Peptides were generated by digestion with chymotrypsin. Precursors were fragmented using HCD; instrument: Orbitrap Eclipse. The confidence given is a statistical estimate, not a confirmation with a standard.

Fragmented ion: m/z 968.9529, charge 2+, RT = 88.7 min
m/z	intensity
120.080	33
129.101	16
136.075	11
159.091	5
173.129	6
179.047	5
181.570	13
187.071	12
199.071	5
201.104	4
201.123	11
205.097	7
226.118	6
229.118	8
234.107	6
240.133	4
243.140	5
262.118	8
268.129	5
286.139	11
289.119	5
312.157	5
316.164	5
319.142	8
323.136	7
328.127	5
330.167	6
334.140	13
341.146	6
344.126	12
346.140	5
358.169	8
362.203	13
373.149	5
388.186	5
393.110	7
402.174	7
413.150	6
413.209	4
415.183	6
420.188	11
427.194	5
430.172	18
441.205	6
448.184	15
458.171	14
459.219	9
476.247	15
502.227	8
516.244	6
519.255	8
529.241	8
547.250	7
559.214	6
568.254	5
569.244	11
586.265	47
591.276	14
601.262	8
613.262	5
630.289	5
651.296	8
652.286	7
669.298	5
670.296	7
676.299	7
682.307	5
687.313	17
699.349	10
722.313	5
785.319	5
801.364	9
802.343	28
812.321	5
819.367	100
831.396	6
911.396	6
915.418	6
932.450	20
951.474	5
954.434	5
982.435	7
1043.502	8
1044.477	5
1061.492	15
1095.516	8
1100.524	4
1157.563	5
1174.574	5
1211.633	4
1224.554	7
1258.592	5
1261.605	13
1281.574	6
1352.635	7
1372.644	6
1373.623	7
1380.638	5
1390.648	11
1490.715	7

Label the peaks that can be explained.
120.080 Imm-F, 173.129 internal SI-28, 187.071 internal GE, 201.123 internal SI, 205.097 internal GF, 229.118 internal EV, 234.107 y2, 262.118 b3, 268.129 internal GEV-18, 286.139 internal GEV, 312.157 internal ESI-18, 319.142 b4, 330.167 internal ESI, 334.140 internal FGE, 344.126 internal PMD, 358.169 internal DNK, 362.203 y3, 415.183 internal GEVE, 420.188 a5, 430.172 b5-18, 448.184 b5, 458.171 internal PMDN, 459.219 y4-17, 476.247 y4, 519.255 a6, 529.241 b6-18, 547.250 b6, 586.265 internal PMDNK, 591.276 y5, 676.299 b7, 687.313 y12-17^2, 722.313 y6, 801.364 y7-18, 802.343 y7-17, 819.367 y7, 915.418 y8-17, 932.450 y8, 1044.477 y9-17, 1061.492 y9, 1100.524 b11-18, 1157.563 y10-17, 1174.574 y10, 1261.605 y11, 1372.644 y12-18, 1373.623 y12-17, 1390.648 y12

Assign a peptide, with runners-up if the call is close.
* GGFGEVESIELPMDNKTN [0.99]

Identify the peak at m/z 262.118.
mz=262.118; ion=b3; description=the first 3 residues (GGF), charge 1+

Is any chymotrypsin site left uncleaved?
1 missed, following F3.

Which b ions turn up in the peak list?
b3, b4, b5, b6 and b7.